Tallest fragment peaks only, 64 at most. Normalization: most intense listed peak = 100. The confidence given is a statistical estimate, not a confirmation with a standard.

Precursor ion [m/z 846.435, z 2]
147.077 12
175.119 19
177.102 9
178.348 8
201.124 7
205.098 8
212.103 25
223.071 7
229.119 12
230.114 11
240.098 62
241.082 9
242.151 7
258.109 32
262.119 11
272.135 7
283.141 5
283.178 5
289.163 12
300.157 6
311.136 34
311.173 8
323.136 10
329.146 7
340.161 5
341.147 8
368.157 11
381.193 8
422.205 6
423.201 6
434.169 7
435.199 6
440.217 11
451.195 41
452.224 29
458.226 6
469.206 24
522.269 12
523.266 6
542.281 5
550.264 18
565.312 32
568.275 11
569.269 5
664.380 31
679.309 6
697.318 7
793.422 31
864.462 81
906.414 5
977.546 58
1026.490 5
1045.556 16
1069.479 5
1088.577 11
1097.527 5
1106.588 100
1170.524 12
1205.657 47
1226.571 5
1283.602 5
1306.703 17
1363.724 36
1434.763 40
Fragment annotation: y1 +R at 175.119, y2 +N at 289.163, y3 +Y at 452.224, y4 +I at 565.312, y5 +V at 664.380, y6 +E at 793.422, y7 +A at 864.462, y8 +I at 977.546, y9 +E at 1106.588, y10 +V at 1205.657, y11 +T at 1306.703, y12 +G at 1363.724, y13 +A at 1434.763, b2 +EQ at 258.109, b3 +A at 329.146, y2-NH3 at 272.135, y3-NH3 at 435.199, y9-H2O at 1088.577, b2-H2O at 240.098, b2-NH3 at 241.082, b3-H2O at 311.136, b4-H2O at 368.157, b5-H2O at 469.206, b6-H2O at 568.275, b7-H2O at 697.318, a2 at 230.114, internal-TV at 201.124, internal-VE at 229.119, internal-AEV at 300.157
Proposed peptide: EQAGTVEIAEVIYNR (prob. 99%)
Modified residues: none
Molecular formula: C73H118N20O26
Cleavages seen: 13 of 14
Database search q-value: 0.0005
Observed mass: 1690.855 Da
Order taken from the database: E1-Q2

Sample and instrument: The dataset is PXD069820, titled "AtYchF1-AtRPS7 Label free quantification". The sample is from Arabidopsis thaliana. Label-free proteomics of Arabidopsis seedlings overexpressing AtYchF1 or AtRPS7 in their respective knockdown mutant backgrounds. Lines expressing interaction-deficient mutant forms are included to assess the functional significance of the YchF1–RPS7 interaction, with Columbia wild type as a control. Conditions of this sample: material: whole seedlings; time: 11 days old. Digestion protease: trypsin. The mass spectrometer used was Orbitrap Fusion Lumos, with HCD as the fragmentation method.